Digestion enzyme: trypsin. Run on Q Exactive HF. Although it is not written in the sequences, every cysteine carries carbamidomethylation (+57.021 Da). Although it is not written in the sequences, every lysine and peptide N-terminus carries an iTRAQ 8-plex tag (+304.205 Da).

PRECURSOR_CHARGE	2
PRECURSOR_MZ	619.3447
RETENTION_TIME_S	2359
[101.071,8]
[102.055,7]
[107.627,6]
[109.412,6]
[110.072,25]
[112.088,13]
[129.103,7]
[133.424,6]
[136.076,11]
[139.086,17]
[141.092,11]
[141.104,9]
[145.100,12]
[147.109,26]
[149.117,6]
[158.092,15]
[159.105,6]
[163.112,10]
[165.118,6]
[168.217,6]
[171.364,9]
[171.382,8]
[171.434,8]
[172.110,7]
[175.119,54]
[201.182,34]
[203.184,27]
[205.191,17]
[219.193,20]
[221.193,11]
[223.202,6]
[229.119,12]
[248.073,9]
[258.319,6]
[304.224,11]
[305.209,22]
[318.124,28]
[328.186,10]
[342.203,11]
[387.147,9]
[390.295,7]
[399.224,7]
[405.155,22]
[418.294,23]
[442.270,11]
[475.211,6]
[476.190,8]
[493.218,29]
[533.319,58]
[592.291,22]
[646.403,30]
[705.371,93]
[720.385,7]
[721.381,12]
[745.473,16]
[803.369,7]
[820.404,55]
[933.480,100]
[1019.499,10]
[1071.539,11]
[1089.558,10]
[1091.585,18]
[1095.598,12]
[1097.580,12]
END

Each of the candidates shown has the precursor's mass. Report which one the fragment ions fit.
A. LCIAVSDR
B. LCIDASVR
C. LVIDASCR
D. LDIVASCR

D, which is LDIVASCR. For the b and y ions, the match counts are 3 for A, 3 for B, 5 for C and 9 for D.

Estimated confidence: 98%
Annotation:
175.119 y1
493.218 y4
592.291 y5
705.371 y6
820.404 y7
418.294 b1
533.319 b2
646.403 b3
745.473 b4
158.092 y1-NH3
318.124 y2-NH3
405.155 y3-NH3
475.211 y4-H2O
476.190 y4-NH3
803.369 y7-NH3
390.295 a1
229.119 DI internal
328.186 DIV internal
399.224 DIVA internal
112.088 imm(R-NH3)
305.209 tag ion